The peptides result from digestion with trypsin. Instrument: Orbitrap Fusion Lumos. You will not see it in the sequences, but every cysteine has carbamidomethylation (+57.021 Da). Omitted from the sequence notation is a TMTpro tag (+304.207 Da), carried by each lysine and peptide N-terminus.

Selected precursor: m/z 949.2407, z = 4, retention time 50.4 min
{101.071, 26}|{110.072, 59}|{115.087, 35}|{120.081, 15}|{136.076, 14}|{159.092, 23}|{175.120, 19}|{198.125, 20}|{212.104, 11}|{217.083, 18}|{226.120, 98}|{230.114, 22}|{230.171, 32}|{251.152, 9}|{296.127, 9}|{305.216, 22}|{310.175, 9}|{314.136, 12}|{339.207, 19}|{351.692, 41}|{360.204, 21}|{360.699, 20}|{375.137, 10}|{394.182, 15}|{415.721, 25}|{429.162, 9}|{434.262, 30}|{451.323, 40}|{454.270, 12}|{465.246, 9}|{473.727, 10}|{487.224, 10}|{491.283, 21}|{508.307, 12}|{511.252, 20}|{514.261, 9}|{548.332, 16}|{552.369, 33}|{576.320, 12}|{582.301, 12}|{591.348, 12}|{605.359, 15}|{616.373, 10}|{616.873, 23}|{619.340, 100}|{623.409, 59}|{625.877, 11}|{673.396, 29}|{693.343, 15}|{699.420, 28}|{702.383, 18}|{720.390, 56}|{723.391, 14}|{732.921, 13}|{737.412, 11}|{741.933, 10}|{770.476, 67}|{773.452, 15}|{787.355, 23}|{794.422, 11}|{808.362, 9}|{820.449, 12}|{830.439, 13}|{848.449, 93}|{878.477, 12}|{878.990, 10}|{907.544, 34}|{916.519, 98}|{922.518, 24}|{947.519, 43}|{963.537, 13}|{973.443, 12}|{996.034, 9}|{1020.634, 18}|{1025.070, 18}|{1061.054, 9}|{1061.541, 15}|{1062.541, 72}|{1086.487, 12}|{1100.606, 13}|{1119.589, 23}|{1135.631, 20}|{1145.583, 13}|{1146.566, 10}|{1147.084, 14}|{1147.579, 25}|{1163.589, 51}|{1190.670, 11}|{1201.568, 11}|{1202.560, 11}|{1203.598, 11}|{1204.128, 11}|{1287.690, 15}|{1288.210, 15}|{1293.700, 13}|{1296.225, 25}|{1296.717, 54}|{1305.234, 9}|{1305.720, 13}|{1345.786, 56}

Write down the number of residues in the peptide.
28 amino acid residues.

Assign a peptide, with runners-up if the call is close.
{"EGQTQVDTPQIGDMAYWSHPIDLHFATK": "99%"}

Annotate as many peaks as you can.
619.340 -> b3; 226.120 -> int(PQ); 848.449 -> b5; 1062.541 -> b7; 770.476 -> y4; 623.409 -> y3; 110.072 -> Imm-H; 1345.786 -> y9; 720.390 -> b4; 1163.589 -> b8; 947.519 -> b6; 451.323 -> y1; 907.544 -> y5; 552.369 -> y2; 434.262 -> b1; 673.396 -> y9(2+); 101.071 -> Imm-Q; 1147.579 -> y17(2+) iso1; 159.092 -> Imm-W; 230.114 -> int(QT); 305.216 -> tag ion; 491.283 -> b2; 198.125 -> int(PQ-28); 511.252 -> int(PQIGD); 1135.631 -> y7; 339.207 -> int(PQI); 217.083 -> int(DT); 702.383 -> b4-18; 1020.634 -> y6; 120.081 -> Imm-F; 1147.084 -> y17(2+); 136.076 -> Imm-Y; 723.391 -> int(PIDLHF); 830.439 -> b5-18; 732.921 -> y10-18(2+); 1145.583 -> b8-18; 878.477 -> y12(2+); 591.348 -> a3; 454.270 -> y5(2+); 576.320 -> int(PIDLH); 314.136 -> int(DTP); 820.449 -> a5; 1203.598 -> y18(2+); 212.104 -> int(QT-18); 741.933 -> y10(2+); 1146.566 -> b8-17; 375.137 -> int(GDMA); 251.152 -> int(LH); 296.127 -> int(DTP-18); 1061.054 -> y15(2+)

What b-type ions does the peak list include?
b1, b2, b3, b4, b5, b6, b7 and b8.

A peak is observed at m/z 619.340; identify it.
m/z 619.340 is identified as b3, representing the first 3 residues (EGQ), charge 1+.

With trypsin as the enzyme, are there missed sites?
None present.